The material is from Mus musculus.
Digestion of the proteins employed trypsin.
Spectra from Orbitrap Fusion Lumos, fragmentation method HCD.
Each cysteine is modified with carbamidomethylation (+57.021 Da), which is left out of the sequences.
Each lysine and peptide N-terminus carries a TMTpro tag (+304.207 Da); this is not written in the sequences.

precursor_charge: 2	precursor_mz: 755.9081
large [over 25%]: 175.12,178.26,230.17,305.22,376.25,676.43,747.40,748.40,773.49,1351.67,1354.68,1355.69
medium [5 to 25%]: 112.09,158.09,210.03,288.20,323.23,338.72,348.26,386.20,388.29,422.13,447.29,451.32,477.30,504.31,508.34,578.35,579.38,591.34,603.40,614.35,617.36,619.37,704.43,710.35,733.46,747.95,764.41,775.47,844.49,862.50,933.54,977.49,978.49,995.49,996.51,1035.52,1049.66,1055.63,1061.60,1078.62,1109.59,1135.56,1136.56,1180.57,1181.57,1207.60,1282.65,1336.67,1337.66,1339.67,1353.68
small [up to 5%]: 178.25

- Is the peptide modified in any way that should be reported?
  The answer is no.

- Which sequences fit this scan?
  ATTADGSSILDR
Est. probability: 0.99
Also possible: none

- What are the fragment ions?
  175.12: y1 | 747.40: y7 | 1135.56: y11 | 376.25: b1 | 477.30: b2 | 578.35: b3 | 764.41: b5 | 995.49: b8 | 158.09: y1-17 | 386.20: y3-17 | 977.49: b8-18 | 348.26: a1 | 112.09: imm(R-17) | 305.22: intact tag | 978.49: b8-18 isotope

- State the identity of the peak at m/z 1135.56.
  The ion at m/z 1135.56 is y11, corresponding to the last 11 residues (TTADGSSILDR), charge 1+.

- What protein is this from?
  COP9 signalosome complex subunit 4 (Cops4, O88544), residues 291 to 302.

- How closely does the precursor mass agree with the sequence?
  The mass error is +3.8 ppm, as the calculated m/z is 755.9052.